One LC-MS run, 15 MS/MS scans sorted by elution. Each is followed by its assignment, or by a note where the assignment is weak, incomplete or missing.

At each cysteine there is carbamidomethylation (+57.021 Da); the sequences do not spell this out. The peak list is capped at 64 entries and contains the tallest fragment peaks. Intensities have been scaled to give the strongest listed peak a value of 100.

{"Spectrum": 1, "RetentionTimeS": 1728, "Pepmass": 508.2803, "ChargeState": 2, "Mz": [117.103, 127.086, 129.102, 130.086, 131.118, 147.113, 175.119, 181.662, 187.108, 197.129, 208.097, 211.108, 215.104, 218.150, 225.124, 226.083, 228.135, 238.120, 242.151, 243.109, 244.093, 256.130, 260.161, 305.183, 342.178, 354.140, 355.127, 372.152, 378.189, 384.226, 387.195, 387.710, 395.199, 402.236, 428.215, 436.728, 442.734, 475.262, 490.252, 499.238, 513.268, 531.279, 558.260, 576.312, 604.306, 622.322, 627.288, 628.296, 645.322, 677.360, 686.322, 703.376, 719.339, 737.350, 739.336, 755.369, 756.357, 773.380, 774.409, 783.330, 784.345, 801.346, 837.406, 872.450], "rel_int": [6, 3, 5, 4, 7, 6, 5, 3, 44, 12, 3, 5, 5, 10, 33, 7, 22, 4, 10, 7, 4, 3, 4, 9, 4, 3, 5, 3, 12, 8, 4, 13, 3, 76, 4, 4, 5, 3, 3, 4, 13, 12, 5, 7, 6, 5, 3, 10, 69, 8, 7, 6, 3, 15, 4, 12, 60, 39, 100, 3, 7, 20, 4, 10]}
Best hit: IQPTTVNSR (confidence 99%)
Molecular formula: C42H74N14O15
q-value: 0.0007
From protein: Carboxypeptidase Rv3627c (Rv3627c, O06380)
Location: 232-240
Fragment annotation: 175.119 (y1) | 225.124 (b2-NH3) | 242.151 (b2) | 387.710 (y7 2+) | 428.215 (internal QPTT) | 442.734 (y8-H2O 2+) | 475.262 (y4) | 513.268 (internal PTTVN) | 576.312 (y5) | 677.360 (y6) | 774.409 (y7)
Another precursor seems to contribute: DVDGAYM(+15.99)TK, charge 2, m/z 508.22; its peaks: 147.113 (y1) | 215.104 (b2) | 395.199 (y3) | 558.260 (y4) | 686.322 (y6) | 801.346 (y7)

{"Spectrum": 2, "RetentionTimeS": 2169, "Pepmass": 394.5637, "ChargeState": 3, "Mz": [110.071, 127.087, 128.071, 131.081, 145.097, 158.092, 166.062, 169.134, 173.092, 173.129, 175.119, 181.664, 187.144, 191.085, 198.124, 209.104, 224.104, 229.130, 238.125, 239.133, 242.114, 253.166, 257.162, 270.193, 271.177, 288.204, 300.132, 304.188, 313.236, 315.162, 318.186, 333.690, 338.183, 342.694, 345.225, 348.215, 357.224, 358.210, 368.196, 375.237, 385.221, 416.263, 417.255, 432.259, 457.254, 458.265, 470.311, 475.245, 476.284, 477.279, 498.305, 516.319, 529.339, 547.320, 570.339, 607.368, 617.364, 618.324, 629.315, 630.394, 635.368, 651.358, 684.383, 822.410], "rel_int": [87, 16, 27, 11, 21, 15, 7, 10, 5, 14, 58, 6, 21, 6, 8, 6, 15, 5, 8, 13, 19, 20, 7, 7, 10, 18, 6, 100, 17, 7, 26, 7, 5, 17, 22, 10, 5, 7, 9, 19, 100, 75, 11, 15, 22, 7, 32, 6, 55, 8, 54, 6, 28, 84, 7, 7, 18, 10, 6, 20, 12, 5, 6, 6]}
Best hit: LRDIHATSIR (confidence 99%)
Molecular formula: C50H88N18O15
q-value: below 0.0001
From protein: Bacterial proteasome activator (bpa, P9WKX3)
Location: 74-83
Fragment annotation: 110.071 (immonium H) | 127.087 (b2-NH3 2+) | 145.097 (internal AT-CO) | 158.092 (y1-NH3) | 173.092 (internal AT) | 175.119 (y1) | 209.104 (internal HA) | 253.166 (b2-NH3) | 270.193 (b2) | 271.177 (y2-NH3) | 288.204 (y2) | 318.186 (b5 2+) | 333.690 (y6-H2O 2+) | 342.694 (y6 2+) | 357.224 (a3) | 358.210 (y3-NH3) | 368.196 (b3-NH3) | 375.237 (y3) | 385.221 (b3) | 470.311 (a4) | 476.284 (y4) | 498.305 (b4) | 547.320 (y5) | 607.368 (a5) | 635.368 (b5) | 684.383 (y6)

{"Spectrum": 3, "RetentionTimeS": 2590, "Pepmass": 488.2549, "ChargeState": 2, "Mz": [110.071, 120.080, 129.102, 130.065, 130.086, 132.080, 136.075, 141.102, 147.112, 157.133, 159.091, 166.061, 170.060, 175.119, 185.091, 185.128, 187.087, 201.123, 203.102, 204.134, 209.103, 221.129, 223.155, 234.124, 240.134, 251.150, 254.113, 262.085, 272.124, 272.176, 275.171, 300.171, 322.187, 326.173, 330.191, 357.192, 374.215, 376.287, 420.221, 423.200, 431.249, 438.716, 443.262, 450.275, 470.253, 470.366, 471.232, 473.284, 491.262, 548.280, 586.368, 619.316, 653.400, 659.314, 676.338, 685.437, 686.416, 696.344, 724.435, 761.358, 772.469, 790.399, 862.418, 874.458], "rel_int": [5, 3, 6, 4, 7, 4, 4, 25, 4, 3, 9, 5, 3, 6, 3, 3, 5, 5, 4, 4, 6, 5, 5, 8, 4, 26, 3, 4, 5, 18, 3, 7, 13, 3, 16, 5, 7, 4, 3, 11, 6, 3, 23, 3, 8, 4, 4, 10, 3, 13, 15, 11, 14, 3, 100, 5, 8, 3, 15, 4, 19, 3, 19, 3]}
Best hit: IWGAGATGSR (confidence 99%)
Molecular formula: C42H66N14O13
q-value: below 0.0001
From protein: 8-amino-7-oxononanoate synthase 1 (bioF1, P9WQ87)
Location: 69-78
Fragment annotation: 159.091 (immonium W) | 175.119 (y1) | 272.176 (a2) | 300.171 (b2) | 357.192 (b3) | 420.221 (y4) | 423.200 (y9-NH3 2+) | 491.262 (y5) | 548.280 (y6) | 619.316 (y7) | 659.314 (y8-NH3) | 676.338 (y8) | 696.344 (b8-H2O) | 862.418 (y9)
Another precursor seems to contribute: LHAPLPAAGK, charge 2, m/z 487.79; its peaks: 147.112 (y1) | 204.134 (y2) | 251.150 (b2) | 275.171 (y3) | 322.187 (b3) | 443.262 (y5) | 653.400 (y7) | 724.435 (y8)

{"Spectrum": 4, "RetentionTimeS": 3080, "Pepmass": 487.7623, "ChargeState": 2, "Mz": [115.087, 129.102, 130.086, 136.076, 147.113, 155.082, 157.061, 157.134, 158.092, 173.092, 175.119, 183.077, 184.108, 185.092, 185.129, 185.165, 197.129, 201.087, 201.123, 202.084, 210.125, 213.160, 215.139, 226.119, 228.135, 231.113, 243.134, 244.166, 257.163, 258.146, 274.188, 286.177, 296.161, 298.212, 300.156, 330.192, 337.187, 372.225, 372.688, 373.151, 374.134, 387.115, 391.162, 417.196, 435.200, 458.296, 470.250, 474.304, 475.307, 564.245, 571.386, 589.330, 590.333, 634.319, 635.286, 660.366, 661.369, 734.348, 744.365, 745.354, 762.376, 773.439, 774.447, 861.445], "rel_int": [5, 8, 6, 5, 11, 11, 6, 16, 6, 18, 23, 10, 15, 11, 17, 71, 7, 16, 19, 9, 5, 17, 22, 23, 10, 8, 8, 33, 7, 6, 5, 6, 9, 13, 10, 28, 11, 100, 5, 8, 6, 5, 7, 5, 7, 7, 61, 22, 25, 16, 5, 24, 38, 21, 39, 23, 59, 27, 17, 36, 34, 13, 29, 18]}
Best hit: SNSDITLPK (confidence 90%)
Molecular formula: C41H71N11O16
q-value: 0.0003
From protein: Sensor-type histidine kinase PrrB (prrB, P9WGK7)
Location: 92-100
Fragment annotation: 129.102 (y1-H2O) | 130.086 (y1-NH3) | 147.113 (y1) | 202.084 (b2) | 244.166 (y2) | 387.115 (b4-NH3) | 458.296 (y4) | 571.386 (y5) | 773.439 (y7)
Another precursor seems to contribute: ELVAEMER, charge 2, m/z 488.74; its peaks: 175.119 (y1) | 243.134 (b2) | 435.200 (y3) | 564.245 (y4) | 635.286 (y5) | 734.348 (y6)

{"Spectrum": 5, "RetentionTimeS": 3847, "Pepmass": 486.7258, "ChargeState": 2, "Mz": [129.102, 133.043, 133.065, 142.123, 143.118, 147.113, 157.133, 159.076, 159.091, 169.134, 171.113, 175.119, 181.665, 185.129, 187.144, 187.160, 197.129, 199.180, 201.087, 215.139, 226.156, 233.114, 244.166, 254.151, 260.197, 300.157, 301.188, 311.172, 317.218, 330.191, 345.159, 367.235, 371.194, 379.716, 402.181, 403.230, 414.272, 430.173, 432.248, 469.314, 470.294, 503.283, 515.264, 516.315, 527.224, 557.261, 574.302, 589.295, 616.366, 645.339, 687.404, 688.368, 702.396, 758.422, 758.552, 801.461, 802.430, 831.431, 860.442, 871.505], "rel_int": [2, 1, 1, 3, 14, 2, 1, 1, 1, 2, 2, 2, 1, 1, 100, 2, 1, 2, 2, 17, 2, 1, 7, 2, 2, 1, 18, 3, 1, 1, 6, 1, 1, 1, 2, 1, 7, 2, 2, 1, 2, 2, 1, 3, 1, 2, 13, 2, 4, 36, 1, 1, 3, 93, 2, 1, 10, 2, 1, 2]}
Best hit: WNEPVNVD (confidence 90%)
Molecular formula: C43H61N11O15
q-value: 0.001
From protein: Putative phthiocerol dimycocerosate transporter LppX (lppX, P9WK65)
Location: 226-233
Fragment annotation: 159.091 (immonium W) | 233.114 (y2) | 402.181 (a3) | 430.173 (b3) | 527.224 (b4)
Another precursor seems to contribute: TIIACIGPK, charge 2, m/z 486.78; its peaks: 147.113 (y1) | 215.139 (b2) | 244.166 (y2) | 301.188 (y3) | 414.272 (y4) | 574.302 (y5) | 645.339 (y6) | 758.422 (y7) | 871.505 (y8)

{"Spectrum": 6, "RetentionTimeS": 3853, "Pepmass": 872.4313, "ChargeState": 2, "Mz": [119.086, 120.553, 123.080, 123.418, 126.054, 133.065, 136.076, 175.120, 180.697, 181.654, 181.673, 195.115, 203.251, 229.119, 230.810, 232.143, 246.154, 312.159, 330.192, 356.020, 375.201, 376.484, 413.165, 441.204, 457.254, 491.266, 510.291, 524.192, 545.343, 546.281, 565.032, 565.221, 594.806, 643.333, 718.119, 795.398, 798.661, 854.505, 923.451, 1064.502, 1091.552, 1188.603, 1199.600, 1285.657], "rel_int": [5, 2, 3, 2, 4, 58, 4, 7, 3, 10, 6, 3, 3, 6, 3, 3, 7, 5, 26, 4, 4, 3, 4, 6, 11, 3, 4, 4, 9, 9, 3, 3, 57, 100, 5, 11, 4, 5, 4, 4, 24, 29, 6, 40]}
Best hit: LDTEPPPAQGYSIEAR (confidence 99%)
Molecular formula: C76H118N20O27
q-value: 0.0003
From protein: Biotin-dependent 3-methylcrotonyl-coenzyme A carboxylase alpha1 subunit (accA2, P71538)
Location: 316-331
Fragment annotation: 136.076 (immonium Y) | 175.120 (y1) | 195.115 (internal PP) | 229.119 (b2) | 246.154 (y2) | 312.159 (b3-H2O) | 375.201 (y3) | 441.204 (b4-H2O) | 491.266 (internal PPPAQ) | 546.281 (y10 2+) | 594.806 (y11 2+) | 643.333 (y12 2+) | 795.398 (y7) | 923.451 (y8) | 1091.552 (y10) | 1188.603 (y11) | 1285.657 (y12)

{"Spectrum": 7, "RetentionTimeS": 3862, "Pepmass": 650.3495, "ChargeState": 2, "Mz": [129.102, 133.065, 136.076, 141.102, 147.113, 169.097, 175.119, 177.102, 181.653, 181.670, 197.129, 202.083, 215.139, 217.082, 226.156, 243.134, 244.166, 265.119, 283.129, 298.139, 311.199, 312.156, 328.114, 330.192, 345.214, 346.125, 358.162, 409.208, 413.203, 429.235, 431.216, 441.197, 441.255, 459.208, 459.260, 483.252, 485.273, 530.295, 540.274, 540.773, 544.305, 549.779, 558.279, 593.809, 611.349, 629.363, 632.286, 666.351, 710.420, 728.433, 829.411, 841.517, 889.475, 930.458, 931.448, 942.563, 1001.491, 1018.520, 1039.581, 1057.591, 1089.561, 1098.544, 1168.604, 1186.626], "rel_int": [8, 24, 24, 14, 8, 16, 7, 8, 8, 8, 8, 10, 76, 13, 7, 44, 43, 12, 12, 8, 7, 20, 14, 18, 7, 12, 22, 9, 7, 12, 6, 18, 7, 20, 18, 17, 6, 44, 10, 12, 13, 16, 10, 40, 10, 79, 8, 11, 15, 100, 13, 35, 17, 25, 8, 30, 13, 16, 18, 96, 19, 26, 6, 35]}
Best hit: IPAEGQSILESR (confidence 90%)
Molecular formula: C55H94N16O20
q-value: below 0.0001
From protein: Protein translocase subunit SecY (secY, P9WGN3)
Location: 202-213
Fragment annotation: 175.119 (y1) | 593.809 (y11 2+) | 889.475 (y8) | 1001.491 (y9-NH3) | 1018.520 (y9) | 1089.561 (y10) | 1168.604 (y11-H2O)
Another precursor seems to contribute: IEDTLVVAGGTPK, charge 2, m/z 650.36; its peaks: 147.113 (y1) | 243.134 (b2) | 244.166 (y2) | 345.214 (y3) | 358.162 (b3) | 459.208 (b4) | 459.260 (y5) | 530.295 (y6) | 629.363 (y7) | 728.433 (y8) | 841.517 (y9) | 942.563 (y10) | 1057.591 (y11)

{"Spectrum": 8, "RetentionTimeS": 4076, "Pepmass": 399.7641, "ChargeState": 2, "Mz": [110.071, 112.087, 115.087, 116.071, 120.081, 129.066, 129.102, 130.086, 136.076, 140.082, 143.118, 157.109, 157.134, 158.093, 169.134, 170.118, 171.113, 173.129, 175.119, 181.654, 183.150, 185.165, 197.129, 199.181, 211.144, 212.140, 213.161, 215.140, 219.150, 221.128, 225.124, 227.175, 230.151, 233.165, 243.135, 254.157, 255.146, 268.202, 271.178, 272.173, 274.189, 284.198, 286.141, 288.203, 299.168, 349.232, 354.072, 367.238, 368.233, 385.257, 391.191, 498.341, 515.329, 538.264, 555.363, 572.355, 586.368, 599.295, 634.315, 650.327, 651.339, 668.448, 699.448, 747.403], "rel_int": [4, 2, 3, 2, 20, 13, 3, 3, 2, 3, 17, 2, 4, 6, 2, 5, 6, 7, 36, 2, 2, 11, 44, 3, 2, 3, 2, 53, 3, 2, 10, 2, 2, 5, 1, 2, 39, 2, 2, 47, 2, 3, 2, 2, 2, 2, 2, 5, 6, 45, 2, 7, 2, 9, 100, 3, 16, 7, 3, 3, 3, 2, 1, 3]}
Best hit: VIAINLR (confidence 90%)
Molecular formula: C36H67N11O9
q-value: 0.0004
From protein: Probable short-chain type dehydrogenase/reductase (Rv1941, I6XZC4)
Location: 109-115
Fragment annotation: 112.087 (immonium R-NH3) | 157.109 (y1-H2O) | 158.093 (y1-NH3) | 175.119 (y1) | 185.165 (a2) | 213.161 (b2) | 271.178 (y2-NH3) | 284.198 (b3) | 288.203 (y2) | 515.329 (y4) | 586.368 (y5) | 699.448 (y6)
Another precursor seems to contribute: EIGLLPR, charge 2, m/z 399.25; its peaks: 243.135 (b2) | 272.173 (y2) | 385.257 (y3) | 498.341 (y4) | 555.363 (y5) | 668.448 (y6)

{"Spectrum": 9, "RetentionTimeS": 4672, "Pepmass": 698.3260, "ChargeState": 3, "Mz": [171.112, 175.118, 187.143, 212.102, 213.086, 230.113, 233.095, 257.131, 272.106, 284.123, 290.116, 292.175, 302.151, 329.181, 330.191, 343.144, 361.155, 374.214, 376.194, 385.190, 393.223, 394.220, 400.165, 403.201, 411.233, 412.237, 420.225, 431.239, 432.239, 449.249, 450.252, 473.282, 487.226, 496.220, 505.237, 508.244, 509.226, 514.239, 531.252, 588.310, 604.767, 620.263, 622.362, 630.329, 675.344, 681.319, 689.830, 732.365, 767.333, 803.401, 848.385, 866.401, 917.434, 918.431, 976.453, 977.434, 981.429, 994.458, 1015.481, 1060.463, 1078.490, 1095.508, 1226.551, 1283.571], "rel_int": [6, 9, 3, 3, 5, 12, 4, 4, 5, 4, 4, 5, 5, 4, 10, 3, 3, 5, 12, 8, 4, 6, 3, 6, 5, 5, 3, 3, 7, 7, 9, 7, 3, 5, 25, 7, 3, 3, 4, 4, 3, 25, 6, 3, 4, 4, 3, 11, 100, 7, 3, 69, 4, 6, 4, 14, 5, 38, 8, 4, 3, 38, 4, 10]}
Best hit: GWGSTM(+15.99)VLTEPDAGSDVGAAR (confidence 90%)
Molecular formula: C87H137N25O33S
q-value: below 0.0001
From protein: Broad-specificity linear acyl-CoA dehydrogenase FadE5 (fadE5, O53666)
Location: 157-177
Fragment annotation: 175.118 (y1) | 374.214 (y4) | 473.282 (y5) | 508.244 (y11 2+) | 588.310 (y6) | 675.344 (y7) | 732.365 (y8) | 803.401 (y9) | 918.431 (y10) | 1015.481 (y11) | 1078.490 (b10)
Another precursor seems to contribute: LGMTQVFDESNR, charge 2, m/z 698.83; its peaks: 171.112 (b2) | 302.151 (b3) | 376.194 (y3) | 403.201 (b4) | 505.237 (y4) | 620.263 (y5) | 630.329 (b6) | 767.333 (y6) | 866.401 (y7) | 994.458 (y8) | 1095.508 (y9) | 1226.551 (y10) | 1283.571 (y11)

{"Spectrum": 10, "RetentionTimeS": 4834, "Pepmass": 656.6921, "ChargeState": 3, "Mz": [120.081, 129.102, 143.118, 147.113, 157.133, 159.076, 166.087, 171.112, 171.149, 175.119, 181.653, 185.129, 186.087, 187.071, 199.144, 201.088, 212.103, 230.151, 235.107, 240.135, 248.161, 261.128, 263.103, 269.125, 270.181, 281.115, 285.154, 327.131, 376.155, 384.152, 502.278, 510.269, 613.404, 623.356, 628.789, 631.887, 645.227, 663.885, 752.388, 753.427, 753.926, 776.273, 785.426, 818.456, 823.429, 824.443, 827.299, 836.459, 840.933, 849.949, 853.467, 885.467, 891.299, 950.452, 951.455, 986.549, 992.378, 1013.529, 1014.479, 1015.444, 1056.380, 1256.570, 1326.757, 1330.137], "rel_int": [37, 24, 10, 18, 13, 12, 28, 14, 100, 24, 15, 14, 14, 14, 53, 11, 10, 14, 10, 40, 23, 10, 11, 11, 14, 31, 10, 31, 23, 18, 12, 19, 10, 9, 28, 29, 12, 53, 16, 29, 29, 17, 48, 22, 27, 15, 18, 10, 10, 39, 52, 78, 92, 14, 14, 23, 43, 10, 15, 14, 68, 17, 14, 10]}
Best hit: VVAEGGEPAAGRPVLM(+15.99)GITK (confidence 90%)
Molecular formula: C85H146N24O27S
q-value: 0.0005
From protein: DNA-directed RNA polymerase subunit beta' (rpoC, P9WGY7)
Location: 1193-1212
Fragment annotation: 129.102 (y1-H2O) | 147.113 (y1) | 171.149 (a2) | 199.144 (b2) | 230.151 (y2-H2O) | 240.135 (internal PAA) | 248.161 (y2) | 270.181 (b3) | 631.887 (y13-CH4SO 2+) | 663.885 (y13 2+) | 753.427 (y16-CH4SO 2+) | 753.926 (y16-CH4SO 2+ isotope) | 785.426 (y16 2+) | 849.949 (y17 2+) | 853.467 (y18-CH4SO 2+) | 885.467 (y18 2+) | 1326.757 (y13)

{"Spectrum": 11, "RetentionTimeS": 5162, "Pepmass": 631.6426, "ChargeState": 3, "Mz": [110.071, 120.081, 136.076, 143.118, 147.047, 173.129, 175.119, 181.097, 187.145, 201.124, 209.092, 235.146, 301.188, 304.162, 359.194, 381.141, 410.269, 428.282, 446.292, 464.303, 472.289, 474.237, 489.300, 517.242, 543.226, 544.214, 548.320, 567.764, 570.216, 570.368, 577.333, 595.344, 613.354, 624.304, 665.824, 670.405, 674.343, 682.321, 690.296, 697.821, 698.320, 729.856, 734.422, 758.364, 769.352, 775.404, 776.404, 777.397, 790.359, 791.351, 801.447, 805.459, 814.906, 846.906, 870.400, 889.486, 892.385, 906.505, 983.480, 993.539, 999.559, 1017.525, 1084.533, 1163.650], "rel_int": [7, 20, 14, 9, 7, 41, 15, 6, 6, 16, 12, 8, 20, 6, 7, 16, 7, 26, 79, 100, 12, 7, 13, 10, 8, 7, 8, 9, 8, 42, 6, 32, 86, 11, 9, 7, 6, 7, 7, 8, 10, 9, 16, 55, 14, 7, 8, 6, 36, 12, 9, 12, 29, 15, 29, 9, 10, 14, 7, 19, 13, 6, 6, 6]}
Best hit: SLLGQM(+15.99)LTSRPCPTCR (confidence 90%)
Molecular formula: C76H133N25O25S3
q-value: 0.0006
From protein: Chaperone protein DnaJ 2 (dnaJ2, P9WNV7)
Location: 177-192
Fragment annotation: 173.129 (a2) | 175.119 (y1) | 201.124 (b2) | 517.242 (y8 2+) | 567.764 (y9 2+) | 624.304 (y10 2+) | 665.824 (y11-CH4SO 2+) | 697.821 (y11 2+) | 698.320 (y11 2+ isotope) | 758.364 (y13-CH4SO 2+) | 790.359 (y13 2+) | 814.906 (y14-CH4SO 2+) | 846.906 (y14 2+)

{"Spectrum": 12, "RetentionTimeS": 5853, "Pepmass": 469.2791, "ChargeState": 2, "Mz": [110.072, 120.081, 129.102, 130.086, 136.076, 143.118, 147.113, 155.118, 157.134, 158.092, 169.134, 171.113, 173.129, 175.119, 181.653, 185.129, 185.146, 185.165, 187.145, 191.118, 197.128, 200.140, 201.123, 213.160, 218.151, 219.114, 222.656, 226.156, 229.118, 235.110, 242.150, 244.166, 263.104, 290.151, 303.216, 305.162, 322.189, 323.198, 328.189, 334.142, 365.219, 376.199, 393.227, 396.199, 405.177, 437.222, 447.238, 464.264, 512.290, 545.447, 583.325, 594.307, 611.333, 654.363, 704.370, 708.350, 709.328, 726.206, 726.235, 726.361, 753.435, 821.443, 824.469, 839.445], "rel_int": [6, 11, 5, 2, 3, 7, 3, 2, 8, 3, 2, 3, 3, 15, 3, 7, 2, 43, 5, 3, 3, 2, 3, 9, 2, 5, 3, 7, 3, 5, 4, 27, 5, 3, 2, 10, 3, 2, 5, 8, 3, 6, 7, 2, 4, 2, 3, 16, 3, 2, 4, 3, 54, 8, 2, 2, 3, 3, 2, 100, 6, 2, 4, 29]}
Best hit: IAVAAFFAK (confidence 90%)
Molecular formula: C47H72N10O10
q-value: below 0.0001
From protein: Broad-specificity linear acyl-CoA dehydrogenase FadE5 (fadE15, O53158)
Location: 573-581
Fragment annotation: 120.081 (immonium F) | 129.102 (y1-H2O) | 130.086 (y1-NH3) | 147.113 (y1) | 157.134 (a2) | 185.129 (b2) | 200.140 (y2-H2O) | 201.123 (y2-NH3) | 218.151 (y2) | 365.219 (y3) | 512.290 (y4) | 583.325 (y5) | 654.363 (y6) | 753.435 (y7) | 824.469 (y8)
Another precursor seems to contribute: VLDFAAFR, charge 2, m/z 469.76; its peaks: 175.119 (y1) | 213.160 (b2) | 322.189 (y2) | 328.189 (b3) | 393.227 (y3) | 464.264 (y4) | 611.333 (y5) | 726.361 (y6) | 839.445 (y7)

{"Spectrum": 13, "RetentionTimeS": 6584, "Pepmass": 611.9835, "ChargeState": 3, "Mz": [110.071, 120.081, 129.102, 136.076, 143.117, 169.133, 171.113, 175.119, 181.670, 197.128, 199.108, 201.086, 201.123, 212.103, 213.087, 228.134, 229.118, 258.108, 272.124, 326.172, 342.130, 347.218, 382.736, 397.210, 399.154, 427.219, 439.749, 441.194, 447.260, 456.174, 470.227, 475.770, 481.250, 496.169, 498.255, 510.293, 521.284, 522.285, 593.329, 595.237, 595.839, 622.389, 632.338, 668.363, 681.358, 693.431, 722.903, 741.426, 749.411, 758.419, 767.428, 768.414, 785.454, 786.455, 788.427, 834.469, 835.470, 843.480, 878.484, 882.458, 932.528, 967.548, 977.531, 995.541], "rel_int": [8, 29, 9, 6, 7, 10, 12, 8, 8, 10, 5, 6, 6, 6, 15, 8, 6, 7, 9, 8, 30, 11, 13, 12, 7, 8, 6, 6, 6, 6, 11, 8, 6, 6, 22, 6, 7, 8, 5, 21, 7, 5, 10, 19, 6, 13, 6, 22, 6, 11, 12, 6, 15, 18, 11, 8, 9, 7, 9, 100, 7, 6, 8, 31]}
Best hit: IAGPCGMVIFGVTGDLAR (confidence 60%); something unlisted (confidence 40%)
Fragment annotation: 120.081 (immonium F) | 175.119 (y1) | 632.338 (y6) | 668.363 (y13 2+) | 788.427 (y8)

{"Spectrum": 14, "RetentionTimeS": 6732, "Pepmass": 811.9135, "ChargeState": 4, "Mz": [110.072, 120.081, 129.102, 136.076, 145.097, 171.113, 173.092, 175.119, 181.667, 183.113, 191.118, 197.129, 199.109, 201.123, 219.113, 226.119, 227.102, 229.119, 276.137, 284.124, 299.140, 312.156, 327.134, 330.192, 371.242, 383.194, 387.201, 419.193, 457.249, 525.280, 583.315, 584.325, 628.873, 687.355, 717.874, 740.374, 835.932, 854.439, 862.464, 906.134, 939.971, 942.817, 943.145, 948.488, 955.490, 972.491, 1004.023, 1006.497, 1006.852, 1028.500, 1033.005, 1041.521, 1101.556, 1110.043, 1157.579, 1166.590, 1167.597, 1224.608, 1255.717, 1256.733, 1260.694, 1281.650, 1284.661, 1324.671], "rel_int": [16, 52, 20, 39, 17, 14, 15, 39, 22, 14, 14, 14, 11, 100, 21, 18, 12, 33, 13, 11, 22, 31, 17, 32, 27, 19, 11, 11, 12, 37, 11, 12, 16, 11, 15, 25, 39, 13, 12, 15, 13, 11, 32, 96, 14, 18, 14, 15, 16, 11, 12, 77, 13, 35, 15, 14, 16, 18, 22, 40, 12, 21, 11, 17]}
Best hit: DLTAQGVLDLHGEPQPTVAEMVETLGRPDR (confidence 90%)
Molecular formula: C138H226N40O48S
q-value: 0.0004
From protein: ESX-1 secretion-associated protein EspG1 (espG1, P96210)
Location: 64-93
Fragment annotation: 110.072 (immonium H) | 145.097 (internal TA-CO) | 171.113 (internal VA) | 173.092 (internal TA) | 175.119 (y1) | 199.109 (internal PT) | 201.123 (a2) | 226.119 (internal PQ) | 227.102 (internal EP) | 229.119 (b2) | 284.124 (internal GEP) | 312.156 (b3-H2O) | 383.194 (b4-H2O) | 387.201 (y3) | 525.280 (y14 3+) | 687.355 (y12 2+) | 740.374 (y20 3+) | 835.932 (y15 2+) | 906.134 (y25 3+) | 939.971 (y17-NH3 2+) | 948.488 (y17 2+) | 972.491 (y27 3+) | 1033.005 (y19-NH3 2+) | 1041.521 (y19 2+) | 1110.043 (y20 2+) | 1157.579 (y21-H2O 2+) | 1166.590 (y21 2+) | 1284.661 (y11-H2O)

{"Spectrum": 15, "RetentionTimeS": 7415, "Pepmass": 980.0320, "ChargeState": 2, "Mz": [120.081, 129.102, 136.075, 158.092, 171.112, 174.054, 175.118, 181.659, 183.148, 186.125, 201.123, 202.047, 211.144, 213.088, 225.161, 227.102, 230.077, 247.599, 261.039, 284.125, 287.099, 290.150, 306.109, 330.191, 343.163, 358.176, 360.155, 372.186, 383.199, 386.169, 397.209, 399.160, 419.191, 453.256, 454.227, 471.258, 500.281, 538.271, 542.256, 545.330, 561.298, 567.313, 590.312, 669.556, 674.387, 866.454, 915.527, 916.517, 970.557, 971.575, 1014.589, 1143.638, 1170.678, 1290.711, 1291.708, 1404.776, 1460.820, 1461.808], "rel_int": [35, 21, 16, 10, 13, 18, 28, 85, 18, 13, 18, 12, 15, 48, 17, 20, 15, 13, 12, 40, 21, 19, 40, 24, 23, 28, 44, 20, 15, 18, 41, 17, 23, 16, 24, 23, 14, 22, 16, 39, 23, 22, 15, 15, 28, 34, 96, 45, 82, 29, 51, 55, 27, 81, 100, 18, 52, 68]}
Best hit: LGGDGVGLFEVGALLTEVGR (confidence 99%)
Molecular formula: C87H143N23O28
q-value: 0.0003
From protein: Acyl-CoA dehydrogenase FadE28 (fadE28, P71857)
Location: 43-62
Fragment annotation: 120.081 (immonium F) | 158.092 (y1-NH3) | 171.112 (b2) | 175.118 (y1) | 230.077 (internal GGD) | 287.099 (internal GGDG) | 343.163 (b4) | 538.271 (b7-H2O) | 561.298 (y5) | 674.387 (y6) | 866.454 (y17 2+) | 915.527 (y9) | 1014.589 (y10) | 1143.638 (y11) | 1290.711 (y12) | 1291.708 (y12 isotope) | 1460.820 (y14)

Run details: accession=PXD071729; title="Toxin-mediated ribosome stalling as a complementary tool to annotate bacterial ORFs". Species sampled: Mycobacterium tuberculosis H37Rv. Cultures induced with anhydrotetracycline 36 h, labelled with azidohomoalanine 12 h; newly synthesized proteins captured on alkyne click-chemistry resin, on-column trypsin digestion; label-free LC-MS/MS on Orbitrap Eclipse. Protease used: trypsin. Instrument of acquisition: Orbitrap Eclipse.